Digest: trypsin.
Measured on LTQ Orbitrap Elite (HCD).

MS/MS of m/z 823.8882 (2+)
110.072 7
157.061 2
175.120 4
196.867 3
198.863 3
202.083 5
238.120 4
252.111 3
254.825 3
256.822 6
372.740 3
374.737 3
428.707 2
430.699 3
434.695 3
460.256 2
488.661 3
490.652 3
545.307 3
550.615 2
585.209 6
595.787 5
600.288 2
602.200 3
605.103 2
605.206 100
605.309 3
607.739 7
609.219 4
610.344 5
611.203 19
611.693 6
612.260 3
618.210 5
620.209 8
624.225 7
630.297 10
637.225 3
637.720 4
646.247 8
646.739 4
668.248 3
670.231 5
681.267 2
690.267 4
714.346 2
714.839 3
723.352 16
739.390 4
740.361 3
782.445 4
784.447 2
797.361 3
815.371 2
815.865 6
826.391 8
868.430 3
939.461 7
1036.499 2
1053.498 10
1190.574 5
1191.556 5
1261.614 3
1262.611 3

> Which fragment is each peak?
[(175.12, "y_1 +R"), (610.34, "y_5"), (739.39, "y_6 +E"), (868.43, "y_7 +E"), (939.46, "y_8 +A"), (1053.50, "y_9 +N"), (1190.57, "y_10 +H"), (595.79, "y_10(2+)"), (1261.61, "y_11 +A"), (723.35, "y_13(2+) +PS"), (202.08, "b_2 +SN"), (1036.50, "y_9-NH3"), (714.35, "y_13-H2O(2+)"), (714.84, "y_13-NH3(2+)"), (607.74, "b_12-NH3(2+)"), (815.37, "precursor-NH3(2+)"), (110.07, "H immonium"), (1262.61, "y_11 isotope")]

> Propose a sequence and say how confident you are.
SNPSAHNAEEGHQLR, very high, 99%

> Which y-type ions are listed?
y1, y5, y6, y7, y8, y9, y10, y11 and y13.

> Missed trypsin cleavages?
The peptide contains none.

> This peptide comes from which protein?
Dip5p (DIP5, A0A1D8PCR4), residues 41 to 55.